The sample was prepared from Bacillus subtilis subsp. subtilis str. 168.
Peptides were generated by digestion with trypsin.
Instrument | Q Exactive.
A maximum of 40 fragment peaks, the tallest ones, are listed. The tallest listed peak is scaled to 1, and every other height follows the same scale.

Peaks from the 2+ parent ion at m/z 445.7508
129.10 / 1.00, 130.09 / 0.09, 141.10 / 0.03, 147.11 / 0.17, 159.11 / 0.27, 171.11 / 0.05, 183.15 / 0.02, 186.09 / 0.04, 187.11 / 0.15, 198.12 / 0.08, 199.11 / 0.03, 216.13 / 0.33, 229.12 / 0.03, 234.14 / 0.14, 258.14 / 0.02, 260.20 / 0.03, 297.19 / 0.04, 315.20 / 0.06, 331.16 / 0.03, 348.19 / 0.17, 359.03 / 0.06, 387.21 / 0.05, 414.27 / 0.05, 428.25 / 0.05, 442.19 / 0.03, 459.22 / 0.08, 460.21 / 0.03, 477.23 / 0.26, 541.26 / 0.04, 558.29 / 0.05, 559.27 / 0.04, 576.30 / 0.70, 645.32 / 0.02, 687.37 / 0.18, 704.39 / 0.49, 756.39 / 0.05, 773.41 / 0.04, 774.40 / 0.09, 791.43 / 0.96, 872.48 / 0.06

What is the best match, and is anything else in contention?
VSKVENSK (0.99)

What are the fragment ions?
147.11 y1; 234.14 y2; 348.19 y3; 477.23 y4; 576.30 y5; 704.39 y6; 791.43 y7; 187.11 b2; 315.20 b3; 414.27 b4; 129.10 y1-H2O; 130.09 y1-NH3; 216.13 y2-H2O; 331.16 y3-NH3; 459.22 y4-H2O; 460.21 y4-NH3; 558.29 y5-H2O; 559.27 y5-NH3; 687.37 y6-NH3; 773.41 y7-H2O; 774.40 y7-NH3; 387.21 y7-H2O²⁺; 297.19 b3-H2O; 159.11 a2; 229.12 internal VE

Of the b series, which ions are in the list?
b2, b3 and b4.

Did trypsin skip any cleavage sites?
The enzyme failed to cut after K3, giving a count of 1.